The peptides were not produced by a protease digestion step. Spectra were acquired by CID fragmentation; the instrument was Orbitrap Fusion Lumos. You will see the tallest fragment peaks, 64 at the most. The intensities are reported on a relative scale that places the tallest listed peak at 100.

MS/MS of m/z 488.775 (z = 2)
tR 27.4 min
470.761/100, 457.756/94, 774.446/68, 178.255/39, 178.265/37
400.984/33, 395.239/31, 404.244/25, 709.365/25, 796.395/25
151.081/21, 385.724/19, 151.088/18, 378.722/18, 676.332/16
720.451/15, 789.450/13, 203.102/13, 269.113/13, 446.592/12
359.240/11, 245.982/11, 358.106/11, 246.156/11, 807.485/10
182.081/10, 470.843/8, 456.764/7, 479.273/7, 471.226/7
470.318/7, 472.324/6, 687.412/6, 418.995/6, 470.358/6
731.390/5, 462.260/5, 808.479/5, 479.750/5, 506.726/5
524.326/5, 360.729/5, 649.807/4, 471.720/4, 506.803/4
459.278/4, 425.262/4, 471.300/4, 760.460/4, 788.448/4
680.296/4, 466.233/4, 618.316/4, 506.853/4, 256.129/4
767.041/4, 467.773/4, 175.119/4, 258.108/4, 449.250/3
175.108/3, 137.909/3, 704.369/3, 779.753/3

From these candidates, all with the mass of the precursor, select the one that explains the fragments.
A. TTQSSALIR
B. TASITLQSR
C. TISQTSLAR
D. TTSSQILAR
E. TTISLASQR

Option D, TTSSQILAR. The b and y ion matches total 4 for A, 1 for B, 5 for C, 8 for D and 3 for E.

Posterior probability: 0.99
Peak labels:
a2 175.108
y1 175.119
b2 203.102
y2 246.156
y3 359.240
y7-H2O++ 378.722
y4 472.324
y6 687.412
b7 731.390
y7 774.446
Probable co-eluting peptide: PASPVVHIR (2+), giving b3 256.129, y3 425.262, y6 720.451, y7 807.485